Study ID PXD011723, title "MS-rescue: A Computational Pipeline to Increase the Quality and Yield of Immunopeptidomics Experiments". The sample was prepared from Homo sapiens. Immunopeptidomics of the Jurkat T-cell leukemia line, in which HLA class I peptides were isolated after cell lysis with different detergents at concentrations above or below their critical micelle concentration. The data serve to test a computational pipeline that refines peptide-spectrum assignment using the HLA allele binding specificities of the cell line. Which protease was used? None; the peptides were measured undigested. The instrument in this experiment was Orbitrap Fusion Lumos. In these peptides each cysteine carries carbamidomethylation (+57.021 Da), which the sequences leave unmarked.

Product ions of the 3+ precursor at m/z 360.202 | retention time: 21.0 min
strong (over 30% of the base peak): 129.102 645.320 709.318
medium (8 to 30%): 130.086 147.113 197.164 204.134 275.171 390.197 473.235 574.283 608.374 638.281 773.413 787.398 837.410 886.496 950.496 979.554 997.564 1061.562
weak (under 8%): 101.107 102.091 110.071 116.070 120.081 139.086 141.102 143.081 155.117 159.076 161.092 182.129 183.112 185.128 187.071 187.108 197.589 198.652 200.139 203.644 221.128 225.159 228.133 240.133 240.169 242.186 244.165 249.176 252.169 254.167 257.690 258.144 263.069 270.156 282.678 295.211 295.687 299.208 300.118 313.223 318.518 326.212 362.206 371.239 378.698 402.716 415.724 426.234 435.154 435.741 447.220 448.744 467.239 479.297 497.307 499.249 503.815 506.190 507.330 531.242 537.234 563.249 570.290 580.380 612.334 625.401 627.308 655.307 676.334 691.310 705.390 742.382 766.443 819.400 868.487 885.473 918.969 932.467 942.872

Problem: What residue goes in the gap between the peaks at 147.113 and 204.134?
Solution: The gap comes to 57.021. The residue that fits is glycine (G), residue mass 57.021.

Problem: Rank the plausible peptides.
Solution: KLKATM[Oxidation]DAGK [99%]

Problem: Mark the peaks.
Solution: 101.107 (a1) | 129.102 (y1-H2O) | 130.086 (y1-NH3) | 147.113 (y1) | 187.108 (y2-NH3) | 204.134 (y2) | 225.159 (b2-NH3) | 242.186 (b2) | 258.144 (y3-NH3) | 275.171 (y3) | 313.223 (internal LKA) | 390.197 (y4) | 402.716 (b7²⁺) | 435.154 (internal ATM[Oxidation]D) | 467.239 (y9-NH3²⁺) | 473.235 (y5-CH4SO) | 537.234 (y5) | 574.283 (y6-CH4SO) | 625.401 (b6-CH4SO) | 638.281 (y6) | 645.320 (y7-CH4SO) | 691.310 (y7-H2O) | 709.318 (y7) | 773.413 (y8-CH4SO) | 787.398 (b7-NH3) | 819.400 (y8-H2O) | 837.410 (y8) | 868.487 (b9-CH4SO) | 886.496 (y9-CH4SO) | 950.496 (y9)

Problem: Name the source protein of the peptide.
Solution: Adenylate kinase 2, mitochondrial (AK2, P54819), residues 63 to 72.